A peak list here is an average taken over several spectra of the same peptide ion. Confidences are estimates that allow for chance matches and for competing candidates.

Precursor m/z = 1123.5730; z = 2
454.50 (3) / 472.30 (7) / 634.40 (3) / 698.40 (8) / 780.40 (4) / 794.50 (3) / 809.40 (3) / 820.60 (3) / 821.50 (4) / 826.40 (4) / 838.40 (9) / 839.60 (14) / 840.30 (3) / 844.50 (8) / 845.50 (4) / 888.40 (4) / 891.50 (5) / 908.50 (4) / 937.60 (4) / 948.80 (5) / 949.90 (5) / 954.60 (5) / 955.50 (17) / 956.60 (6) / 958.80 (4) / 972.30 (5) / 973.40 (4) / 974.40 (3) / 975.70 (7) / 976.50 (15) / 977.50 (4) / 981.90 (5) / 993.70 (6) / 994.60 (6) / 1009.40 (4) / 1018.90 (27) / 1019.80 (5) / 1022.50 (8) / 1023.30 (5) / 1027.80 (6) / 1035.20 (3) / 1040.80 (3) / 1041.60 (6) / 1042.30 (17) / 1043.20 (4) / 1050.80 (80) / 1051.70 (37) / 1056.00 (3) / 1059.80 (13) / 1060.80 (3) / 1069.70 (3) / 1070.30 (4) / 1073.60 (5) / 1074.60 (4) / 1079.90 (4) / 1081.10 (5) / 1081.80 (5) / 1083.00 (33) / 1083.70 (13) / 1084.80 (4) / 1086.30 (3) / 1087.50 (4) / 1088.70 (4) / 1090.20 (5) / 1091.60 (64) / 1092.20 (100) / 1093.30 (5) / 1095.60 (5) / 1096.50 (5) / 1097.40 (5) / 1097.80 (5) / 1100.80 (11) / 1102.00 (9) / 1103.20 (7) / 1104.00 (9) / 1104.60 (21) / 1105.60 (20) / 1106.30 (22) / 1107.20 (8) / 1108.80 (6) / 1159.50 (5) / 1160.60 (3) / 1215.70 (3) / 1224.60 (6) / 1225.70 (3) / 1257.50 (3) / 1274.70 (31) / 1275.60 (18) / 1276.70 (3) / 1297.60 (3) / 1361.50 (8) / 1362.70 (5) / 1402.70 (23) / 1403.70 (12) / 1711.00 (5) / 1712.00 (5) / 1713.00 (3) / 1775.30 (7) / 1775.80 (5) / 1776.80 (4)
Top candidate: NAVWLSTIHHDQPM[+15.9949]KPLDK 99%
Chemical formula: C100H156N28O29S
Share of listed intensity explained: 27%
Bond coverage: 8 of 18
Organism: Rattus norvegicus
Stretches of unproven order: N1-W4, L5-I8, P13-K15, P16-D18
Annotation:
- y4, 472.30
- y7-H2O, 826.40
- y7, 844.50
- y7 M+1, 845.50
- y8-H2O, 954.60
- y8-NH3, 955.50
- y8-NH3 M+1, 956.60
- b9, 1022.50
- b18++, 1050.80
- y9, 1087.50
- b10, 1159.50
- b10 M+1, 1160.60
- y10, 1224.60
- y10 M+1, 1225.70
- b11, 1274.70
- b11 M+1, 1275.60
- y11, 1361.50
- y11 M+1, 1362.70
- b12, 1402.70
- b12 M+1, 1403.70
- y15, 1775.80
- y15 M+1, 1776.80

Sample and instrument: The sample is from Rattus norvegicus. MS/MS fragmentation: CID. Fragment masses are of low resolution, good to about 0.5 m/z.